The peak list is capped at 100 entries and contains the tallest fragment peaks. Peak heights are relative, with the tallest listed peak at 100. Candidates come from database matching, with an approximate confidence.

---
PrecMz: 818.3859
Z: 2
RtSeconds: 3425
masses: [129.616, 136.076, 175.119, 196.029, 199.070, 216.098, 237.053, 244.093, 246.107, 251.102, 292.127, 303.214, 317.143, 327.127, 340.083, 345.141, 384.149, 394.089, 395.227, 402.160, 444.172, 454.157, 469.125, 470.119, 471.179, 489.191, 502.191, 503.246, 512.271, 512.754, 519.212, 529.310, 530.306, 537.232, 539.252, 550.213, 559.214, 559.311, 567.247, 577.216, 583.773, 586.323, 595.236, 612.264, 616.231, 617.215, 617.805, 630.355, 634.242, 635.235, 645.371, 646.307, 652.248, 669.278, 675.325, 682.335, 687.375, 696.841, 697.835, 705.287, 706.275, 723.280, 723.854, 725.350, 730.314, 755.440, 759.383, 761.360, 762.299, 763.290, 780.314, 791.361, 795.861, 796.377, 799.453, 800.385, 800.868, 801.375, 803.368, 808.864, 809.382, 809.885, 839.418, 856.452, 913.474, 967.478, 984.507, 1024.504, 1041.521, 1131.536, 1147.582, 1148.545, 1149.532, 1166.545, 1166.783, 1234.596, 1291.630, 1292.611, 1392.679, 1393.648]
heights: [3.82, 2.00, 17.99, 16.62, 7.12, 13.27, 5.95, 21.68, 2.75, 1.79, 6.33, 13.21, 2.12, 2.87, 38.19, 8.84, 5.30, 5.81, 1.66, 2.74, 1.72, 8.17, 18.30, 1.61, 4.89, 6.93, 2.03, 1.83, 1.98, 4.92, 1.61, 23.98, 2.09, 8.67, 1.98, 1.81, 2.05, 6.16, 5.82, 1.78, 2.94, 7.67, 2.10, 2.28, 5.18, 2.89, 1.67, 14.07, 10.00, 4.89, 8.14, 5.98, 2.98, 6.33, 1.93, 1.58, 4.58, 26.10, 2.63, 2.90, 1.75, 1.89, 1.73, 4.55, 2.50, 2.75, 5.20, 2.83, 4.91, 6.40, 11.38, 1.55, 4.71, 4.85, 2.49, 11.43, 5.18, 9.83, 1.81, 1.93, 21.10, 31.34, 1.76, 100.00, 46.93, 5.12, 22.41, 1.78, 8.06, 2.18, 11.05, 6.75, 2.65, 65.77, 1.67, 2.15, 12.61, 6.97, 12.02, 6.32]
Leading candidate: [Carbamidomethyl]-GETGSYQPETPEKR (about even, 60%); else GE[Carbamidomethyl]TGSYQPETPEKR (less likely, 15%)
Interpreted peaks (first sequence): 136.076 Y immonium, 175.119 y1, 216.098 a2, 244.093 b2, 246.107 int TGS, 251.102 int SY, 292.127 int YQ, 303.214 y2, 317.143 a3, 327.127 b3-H2O, 345.141 b3, 384.149 b4-H2O, 402.160 b4, 471.179 b5-H2O, 489.191 b5, 529.310 y4, 617.805 y10++, 630.355 y5, 634.242 b6-H2O, 646.307 y11++, 652.248 b6, 682.335 int PETPEK, 696.841 y12++, 761.360 y13++, 762.299 b7-H2O, 763.290 b7-NH3, 780.314 b7, 809.382 precursor-H2O++, 809.885 precursor-H2O++ isotope, 839.418 y7-NH3, 856.452 y7, 967.478 y8-NH3, 984.507 y8, 1147.582 y9, 1234.596 y10, 1291.630 y11, 1392.679 y12

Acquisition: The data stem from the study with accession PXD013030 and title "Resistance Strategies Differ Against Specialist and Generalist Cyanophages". Experimental condition: organism: Synechococcus; treatment: cyanophage infection. Digestion protease: trypsin. The spectra come from Q Exactive, and fragmentation was by HCD.